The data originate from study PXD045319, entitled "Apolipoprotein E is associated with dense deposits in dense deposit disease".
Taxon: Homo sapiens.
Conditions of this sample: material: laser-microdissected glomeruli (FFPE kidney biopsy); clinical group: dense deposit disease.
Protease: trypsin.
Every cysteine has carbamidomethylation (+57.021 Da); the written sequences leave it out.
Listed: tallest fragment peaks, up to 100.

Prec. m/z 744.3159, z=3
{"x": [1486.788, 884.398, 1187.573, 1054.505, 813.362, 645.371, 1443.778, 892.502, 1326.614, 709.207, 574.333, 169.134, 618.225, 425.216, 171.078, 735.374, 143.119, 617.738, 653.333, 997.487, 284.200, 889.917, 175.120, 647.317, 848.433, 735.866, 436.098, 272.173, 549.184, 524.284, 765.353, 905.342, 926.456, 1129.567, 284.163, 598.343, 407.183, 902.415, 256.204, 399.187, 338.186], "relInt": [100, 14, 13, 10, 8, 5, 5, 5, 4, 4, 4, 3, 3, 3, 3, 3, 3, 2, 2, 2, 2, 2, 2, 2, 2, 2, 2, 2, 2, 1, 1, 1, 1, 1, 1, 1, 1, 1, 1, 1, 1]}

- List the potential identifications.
  CDCICPVGSQGLACEVSYR (confidence 99%)

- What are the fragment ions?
  y1 = 175.12, y2 = 338.19, y6++ = 407.18, y3 = 425.22, b3 = 436.10, y4 = 524.28, b4 = 549.18, y5 = 653.33, b5 = 709.21, y6 = 813.36, y7 = 884.40, y16-NH3++ = 889.92, b7 = 905.34, y8 = 997.49, y9 = 1054.51, y12 = 1326.61

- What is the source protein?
  Complement component C8 beta chain (C8B, P07358), residues 521 to 539.

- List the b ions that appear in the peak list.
  b3, b4, b5 and b7.